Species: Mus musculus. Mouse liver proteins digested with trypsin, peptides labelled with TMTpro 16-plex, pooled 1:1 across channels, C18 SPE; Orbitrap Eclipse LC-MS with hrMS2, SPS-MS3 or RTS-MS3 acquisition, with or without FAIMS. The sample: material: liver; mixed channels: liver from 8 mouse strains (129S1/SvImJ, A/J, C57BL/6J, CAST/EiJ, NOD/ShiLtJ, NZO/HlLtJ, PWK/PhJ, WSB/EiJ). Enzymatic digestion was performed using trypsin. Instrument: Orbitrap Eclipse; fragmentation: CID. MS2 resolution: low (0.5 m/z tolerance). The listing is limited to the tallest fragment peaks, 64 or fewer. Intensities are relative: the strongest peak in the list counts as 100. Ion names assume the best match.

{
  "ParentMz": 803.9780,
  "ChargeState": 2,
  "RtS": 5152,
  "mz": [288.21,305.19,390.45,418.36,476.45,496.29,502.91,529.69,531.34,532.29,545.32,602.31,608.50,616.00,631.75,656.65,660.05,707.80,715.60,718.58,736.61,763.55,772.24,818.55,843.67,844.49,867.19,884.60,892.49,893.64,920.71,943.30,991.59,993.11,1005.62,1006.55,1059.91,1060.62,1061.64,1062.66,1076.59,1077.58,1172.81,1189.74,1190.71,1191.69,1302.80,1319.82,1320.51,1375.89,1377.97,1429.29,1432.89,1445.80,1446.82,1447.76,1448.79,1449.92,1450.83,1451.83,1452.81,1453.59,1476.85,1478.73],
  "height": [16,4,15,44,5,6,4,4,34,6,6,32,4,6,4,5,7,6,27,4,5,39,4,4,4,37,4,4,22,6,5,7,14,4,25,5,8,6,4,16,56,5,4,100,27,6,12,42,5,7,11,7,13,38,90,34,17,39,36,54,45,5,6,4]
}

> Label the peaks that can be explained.
m/z 288.21: y2
m/z 545.32: y4
m/z 763.55: y6
m/z 892.49: y7
m/z 1005.62: y8
m/z 1076.59: y9
m/z 1189.74: y10
m/z 418.36: b1
m/z 531.34: b2
m/z 602.31: b3
m/z 715.60: b4
m/z 844.49: b5
m/z 991.59: b6
m/z 1062.66: b7
m/z 1319.82: b9
m/z 1432.89: b10
m/z 1172.81: b8-H2O
m/z 1302.80: b9-NH3
m/z 390.45: a1
m/z 532.29: b2 M+1
m/z 893.64: y7 M+1
m/z 1006.55: y8 M+1
m/z 1077.58: y9 M+1

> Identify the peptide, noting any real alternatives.
1. (tmtpro)-LLALEFAQELR [near certain]